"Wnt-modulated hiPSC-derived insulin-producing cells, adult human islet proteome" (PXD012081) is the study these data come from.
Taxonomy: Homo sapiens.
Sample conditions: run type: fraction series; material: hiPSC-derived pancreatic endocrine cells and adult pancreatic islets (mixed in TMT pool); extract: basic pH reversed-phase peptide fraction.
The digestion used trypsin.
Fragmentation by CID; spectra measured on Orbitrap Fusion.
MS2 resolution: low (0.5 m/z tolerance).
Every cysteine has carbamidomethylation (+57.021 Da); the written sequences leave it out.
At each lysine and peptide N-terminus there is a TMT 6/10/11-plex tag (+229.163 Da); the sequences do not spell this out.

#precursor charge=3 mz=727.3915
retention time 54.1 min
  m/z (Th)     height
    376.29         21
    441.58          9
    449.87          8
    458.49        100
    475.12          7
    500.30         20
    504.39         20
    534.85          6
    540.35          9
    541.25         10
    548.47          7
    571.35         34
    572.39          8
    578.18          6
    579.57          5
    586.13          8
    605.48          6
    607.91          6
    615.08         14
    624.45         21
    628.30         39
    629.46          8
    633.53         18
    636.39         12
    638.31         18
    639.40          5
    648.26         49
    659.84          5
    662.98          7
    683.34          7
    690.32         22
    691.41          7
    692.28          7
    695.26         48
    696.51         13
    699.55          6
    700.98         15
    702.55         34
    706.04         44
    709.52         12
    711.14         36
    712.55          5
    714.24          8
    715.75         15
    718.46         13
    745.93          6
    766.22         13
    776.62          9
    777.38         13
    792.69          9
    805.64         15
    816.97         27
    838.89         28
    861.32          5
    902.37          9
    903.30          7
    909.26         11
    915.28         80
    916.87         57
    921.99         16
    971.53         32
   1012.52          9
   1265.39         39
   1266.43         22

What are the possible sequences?
GGGVAGPPSGGGGQPQWQK (0.99)

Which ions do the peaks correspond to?
376.29 y1 +K; 504.39 y2 +Q; 690.32 y3 +W; 915.28 y5 +PQ; 458.49 y5²⁺; 579.57 y8²⁺ +GGQ; 607.91 y9²⁺ +G; 636.39 y10²⁺ +G; 777.38 y13²⁺ +PPS; 805.64 y14²⁺ +G; 500.30 b4; 571.35 b5 +A; 628.30 b6 +G; 541.25 b12²⁺; 1265.39 b14 +GQ; 633.53 b14²⁺; 745.93 b16²⁺ +PQ; 838.89 b17²⁺ +W; 624.45 b14-H2O²⁺; 572.39 b5 13C; 629.46 b6 13C; 691.41 y3 13C; 1266.43 b14 13C

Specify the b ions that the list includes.
b4, b5, b6, b12, b14, b16 and b17.

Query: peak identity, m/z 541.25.
m/z 541.25 is labelled b12²⁺, which refers to the first 12 residues (GGGVAGPPSGGG), charge 2+.

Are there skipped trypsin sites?
No, none.

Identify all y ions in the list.
y1, y2, y3, y5, y8, y9, y10, y13 and y14.